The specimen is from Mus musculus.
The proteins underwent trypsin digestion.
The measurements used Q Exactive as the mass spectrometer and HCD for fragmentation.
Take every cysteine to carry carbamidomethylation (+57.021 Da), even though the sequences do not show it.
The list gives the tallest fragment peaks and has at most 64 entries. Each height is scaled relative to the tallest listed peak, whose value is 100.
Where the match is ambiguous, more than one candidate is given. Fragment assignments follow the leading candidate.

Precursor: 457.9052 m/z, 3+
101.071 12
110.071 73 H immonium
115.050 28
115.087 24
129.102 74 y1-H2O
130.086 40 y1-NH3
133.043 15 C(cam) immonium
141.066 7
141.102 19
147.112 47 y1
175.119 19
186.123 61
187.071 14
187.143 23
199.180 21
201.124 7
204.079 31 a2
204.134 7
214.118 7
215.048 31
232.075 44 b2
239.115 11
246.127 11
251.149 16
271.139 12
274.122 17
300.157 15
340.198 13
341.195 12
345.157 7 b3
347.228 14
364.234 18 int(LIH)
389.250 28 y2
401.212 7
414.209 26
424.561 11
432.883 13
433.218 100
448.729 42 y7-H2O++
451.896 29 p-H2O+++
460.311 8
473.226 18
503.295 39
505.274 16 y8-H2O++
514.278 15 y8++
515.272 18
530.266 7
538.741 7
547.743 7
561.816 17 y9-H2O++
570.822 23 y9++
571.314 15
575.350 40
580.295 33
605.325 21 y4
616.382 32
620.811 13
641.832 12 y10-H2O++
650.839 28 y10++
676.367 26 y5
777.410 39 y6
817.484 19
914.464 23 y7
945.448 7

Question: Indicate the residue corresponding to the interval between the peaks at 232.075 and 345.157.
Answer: The gap amounts to 113.082; the matching residue is leucine or isoleucine (L/I) at residue mass 113.084.

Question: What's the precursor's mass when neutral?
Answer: The expression (m/z − 1.00728) × 3 evaluates to 1370.694 Da.

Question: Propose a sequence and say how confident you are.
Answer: ACLIHTASEK(gg)K (prob. 0.99)

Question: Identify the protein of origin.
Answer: Zinc transporter ZIP6 (Slc39a6, Q8C145), residues 311 to 321.

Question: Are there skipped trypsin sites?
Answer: No site was missed.